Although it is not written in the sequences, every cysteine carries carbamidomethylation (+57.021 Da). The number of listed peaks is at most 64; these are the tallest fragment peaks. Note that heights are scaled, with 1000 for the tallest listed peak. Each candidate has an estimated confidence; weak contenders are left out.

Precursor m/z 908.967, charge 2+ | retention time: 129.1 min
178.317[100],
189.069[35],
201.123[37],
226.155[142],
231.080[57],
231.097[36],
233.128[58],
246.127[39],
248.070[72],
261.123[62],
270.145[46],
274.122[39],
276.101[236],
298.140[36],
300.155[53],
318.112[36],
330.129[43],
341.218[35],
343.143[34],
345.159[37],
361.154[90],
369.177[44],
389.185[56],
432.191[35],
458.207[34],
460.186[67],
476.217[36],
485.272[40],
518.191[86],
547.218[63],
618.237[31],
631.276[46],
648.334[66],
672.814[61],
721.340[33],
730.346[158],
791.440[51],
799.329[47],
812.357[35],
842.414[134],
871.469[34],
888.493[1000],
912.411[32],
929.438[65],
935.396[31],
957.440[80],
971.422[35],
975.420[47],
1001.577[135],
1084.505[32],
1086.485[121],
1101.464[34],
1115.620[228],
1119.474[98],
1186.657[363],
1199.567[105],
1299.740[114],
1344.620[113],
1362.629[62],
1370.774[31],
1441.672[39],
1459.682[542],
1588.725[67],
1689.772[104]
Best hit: GMEEAIANLPPSFATLR
Confidence in the match: almost certain, 98%
Close rivals: none in contention
Mods: none
Chemical formula: C80H129N21O25S
Calculated mass: 1815.9189 Da
Share of listed intensity explained: 39%
Backbone bonds with an ion: 9 of 16
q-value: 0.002
Order not shown by the fragments: G1-M2, P11-R17
Identified fragments: y7 at 791.44, y8 at 888.49, y9 at 1001.58, y10 at 1115.62, y11 at 1186.66, y12 at 1299.74, y13 at 1370.77, b2 at 189.07, b3 at 318.11, b5 at 518.19, b6 at 631.28, b9 at 929.44, y8-NH3 at 871.47, b8-NH3 at 799.33, b9-NH3 at 912.41, EEA internal at 330.13

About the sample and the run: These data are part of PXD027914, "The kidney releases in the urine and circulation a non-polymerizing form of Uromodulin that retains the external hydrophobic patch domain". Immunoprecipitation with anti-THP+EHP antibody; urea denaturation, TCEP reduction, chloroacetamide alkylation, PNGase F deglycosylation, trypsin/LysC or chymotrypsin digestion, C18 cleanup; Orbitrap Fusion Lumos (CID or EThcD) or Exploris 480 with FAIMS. Sample conditions: organism: Homo sapiens; method: Orbitrap Fusion Lumos, trypsin digest, EThcD. The peptides result from digestion with trypsin. Fragmentation used: HCD.